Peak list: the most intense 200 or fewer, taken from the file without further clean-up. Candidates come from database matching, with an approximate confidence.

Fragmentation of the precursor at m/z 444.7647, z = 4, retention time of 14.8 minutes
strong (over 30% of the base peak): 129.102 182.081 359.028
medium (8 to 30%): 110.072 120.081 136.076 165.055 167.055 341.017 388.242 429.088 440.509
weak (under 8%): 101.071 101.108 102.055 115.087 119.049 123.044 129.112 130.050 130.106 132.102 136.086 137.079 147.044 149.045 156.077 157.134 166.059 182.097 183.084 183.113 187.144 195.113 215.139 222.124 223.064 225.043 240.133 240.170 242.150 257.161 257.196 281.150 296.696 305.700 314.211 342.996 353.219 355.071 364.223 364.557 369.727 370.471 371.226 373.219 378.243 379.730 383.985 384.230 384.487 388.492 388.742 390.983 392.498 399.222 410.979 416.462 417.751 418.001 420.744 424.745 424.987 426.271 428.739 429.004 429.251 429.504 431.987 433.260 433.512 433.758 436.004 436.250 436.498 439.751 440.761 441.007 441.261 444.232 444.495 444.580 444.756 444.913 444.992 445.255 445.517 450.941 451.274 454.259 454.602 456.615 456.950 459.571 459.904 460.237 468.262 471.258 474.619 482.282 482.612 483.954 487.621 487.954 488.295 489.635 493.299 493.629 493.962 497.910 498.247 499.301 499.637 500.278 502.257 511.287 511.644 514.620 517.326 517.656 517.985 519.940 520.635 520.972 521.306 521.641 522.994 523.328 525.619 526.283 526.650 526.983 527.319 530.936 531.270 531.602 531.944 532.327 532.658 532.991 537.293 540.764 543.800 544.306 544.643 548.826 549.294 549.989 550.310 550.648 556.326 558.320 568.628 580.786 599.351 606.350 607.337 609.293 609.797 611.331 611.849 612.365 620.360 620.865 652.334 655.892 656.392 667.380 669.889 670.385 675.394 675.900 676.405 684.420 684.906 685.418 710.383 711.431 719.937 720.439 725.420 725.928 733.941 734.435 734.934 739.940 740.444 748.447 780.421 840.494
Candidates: {"KKIEKQLQKDKQVY": "99%"}
Modified residues: none
Chemical formula: C80H138N22O23
Mass error: -0.5 ppm
Intensity explained: 27%
Backbone bonds with an ion: 10 of 13
Specificity: one end was not made by the enzyme
Peak labels:
101.07 → imm(Q)
101.11 → a1
102.06 → imm(E)
129.10 → b2++
136.08 → imm(Y)
137.08 → imm(Y) 13C
182.08 → y1
183.08 → y1 13C
240.17 → b2-NH3
257.20 → b2
281.15 → y2
305.70 → b5-NH3++
314.21 → b5++
353.22 → internal KIE-H2O
369.73 → b6-NH3++
371.23 → internal KIE
378.24 → b6++
426.27 → b7-NH3++
440.51 → prec-NH3++++
440.76 → prec-NH3++++ 13C
456.62 → b11+++
456.95 → b11+++ 13C
471.26 → internal DKQV
499.30 → b12+++
499.64 → b12+++ 13C
500.28 → internal QKDK
511.29 → y8++
532.33 → b13+++
532.66 → b13+++ 13C
532.99 → b13+++ 13C2
537.29 → y4
549.99 → y13+++
611.85 → b10-NH3++
652.33 → y5
675.90 → b11-NH3++
676.41 → b11-NH3++ 13C
684.42 → b11++
739.94 → b12-NH3++
740.44 → b12-NH3++ 13C
748.45 → b12++
780.42 → y6

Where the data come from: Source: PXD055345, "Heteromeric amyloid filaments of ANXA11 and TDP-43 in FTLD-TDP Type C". The biological material was derived from Homo sapiens. Conditions of this sample: material: prefrontal cortex, sarkosyl-insoluble filament extract; clinical group: FTLD-TDP type C; extract: sarkosyl-insoluble, chymotrypsin digest; fraction: 3. The peptides come from proteins digested with chymotrypsin. Instrument: Q Exactive Plus (fragmentation by HCD).